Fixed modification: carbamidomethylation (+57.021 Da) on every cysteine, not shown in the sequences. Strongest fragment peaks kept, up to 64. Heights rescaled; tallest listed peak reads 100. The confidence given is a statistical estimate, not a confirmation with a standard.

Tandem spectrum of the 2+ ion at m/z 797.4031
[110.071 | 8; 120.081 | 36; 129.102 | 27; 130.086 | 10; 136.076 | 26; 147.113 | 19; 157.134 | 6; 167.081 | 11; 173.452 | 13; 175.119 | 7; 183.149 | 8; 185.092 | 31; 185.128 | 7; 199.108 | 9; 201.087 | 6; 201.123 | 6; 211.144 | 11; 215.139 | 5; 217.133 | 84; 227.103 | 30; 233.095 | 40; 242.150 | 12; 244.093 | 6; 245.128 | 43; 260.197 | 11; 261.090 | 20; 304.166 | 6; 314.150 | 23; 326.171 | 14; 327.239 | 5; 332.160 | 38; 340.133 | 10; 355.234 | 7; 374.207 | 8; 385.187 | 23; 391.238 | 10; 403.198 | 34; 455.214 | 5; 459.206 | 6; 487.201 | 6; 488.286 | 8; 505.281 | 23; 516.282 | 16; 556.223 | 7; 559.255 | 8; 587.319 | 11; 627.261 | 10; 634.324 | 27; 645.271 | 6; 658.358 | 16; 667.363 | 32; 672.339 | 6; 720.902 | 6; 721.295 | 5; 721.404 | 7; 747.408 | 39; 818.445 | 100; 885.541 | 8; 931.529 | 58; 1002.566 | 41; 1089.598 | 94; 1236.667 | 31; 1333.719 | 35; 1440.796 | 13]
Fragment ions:
818.445,y(7)
1089.598,y(10)
217.133,int(PF-CO)
931.529,y(8)
245.128,int(PF)
1002.566,y(9)
233.095,a(2)
747.408,y(6)
332.160,int(PFS)
120.081,immonium F
1333.719,y(12)
403.198,int(PFSA)
667.363,y(12)++
1236.667,y(11)
129.102,y(1)-H2O
634.324,y(5)
505.281,y(4)
314.150,int(PFS-H2O)
261.090,b(2)
147.113,y(1)
516.282,int(PFSAI)
658.358,y(12)-H2O++
587.319,int(PFSAIA)
260.197,y(2)
340.133,b(3)-H2O
130.086,y(1)-NH3
391.238,y(3)
374.207,y(3)-NH3
185.128,int(AI)
244.093,int(EN)
645.271,b(6)-H2O
487.201,b(4)-H2O
157.134,int(AI-CO)
First choice: EMPFSAIALENMLK - 0.99
Elemental formula: C71H116N16O21S2 | Monoisotopic mass: 1592.7942 Da | Precursor mass error: -1.6 ppm | Matched intensity: 75% | Cleavages seen: 12 of 13 | Source protein: Flavin prenyltransferase UbiX (ubiX, A0AA86DY87) | Residues: 112-125 | Taxon: Sulfurospirillum multivorans | Order not shown by the fragments: E1-M2

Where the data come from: Species listed for the study: Sulfurospirillum multivorans and Sulfurospirillum cavolei NBRC 109482. Cells lysed by bead mill; crude extract run briefly into SDS gel, band excised, reduced, alkylated, trypsin digested, ZipTip desalted; nano-LC C18 90 min gradient, Orbitrap Fusion DDA with HCD. Sample conditions: material: cells; extract: crude extract, short SDS gel cleanup. Peptides were produced with trypsin as the protease. Spectra were recorded on Orbitrap Fusion using HCD fragmentation.